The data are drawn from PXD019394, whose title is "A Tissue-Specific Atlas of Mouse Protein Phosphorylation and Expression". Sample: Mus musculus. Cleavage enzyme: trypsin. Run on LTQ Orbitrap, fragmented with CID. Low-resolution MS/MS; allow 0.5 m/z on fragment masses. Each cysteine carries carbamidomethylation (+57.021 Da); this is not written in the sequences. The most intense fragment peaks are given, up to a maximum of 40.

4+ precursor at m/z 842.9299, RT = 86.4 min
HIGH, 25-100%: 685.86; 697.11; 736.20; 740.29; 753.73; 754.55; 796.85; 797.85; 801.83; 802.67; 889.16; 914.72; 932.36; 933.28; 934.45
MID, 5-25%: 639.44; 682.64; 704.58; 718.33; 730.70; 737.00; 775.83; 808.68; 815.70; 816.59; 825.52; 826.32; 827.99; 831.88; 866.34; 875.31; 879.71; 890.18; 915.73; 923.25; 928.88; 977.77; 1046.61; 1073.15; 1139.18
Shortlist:
#1 AFAM(+15.99)IIDKLEEDISSSMTN(+0.98)STAASRPPVTLR (70%)
Observed mass: 3367.690 Da
Marked peaks: 639.44 -> b11++; 685.86 -> y13++; 697.11 -> b12++; 753.73 -> b13++; 796.85 -> b14++; 801.83 -> y15++; 889.16 -> y17++; 932.36 -> y18++; 1046.61 -> y20++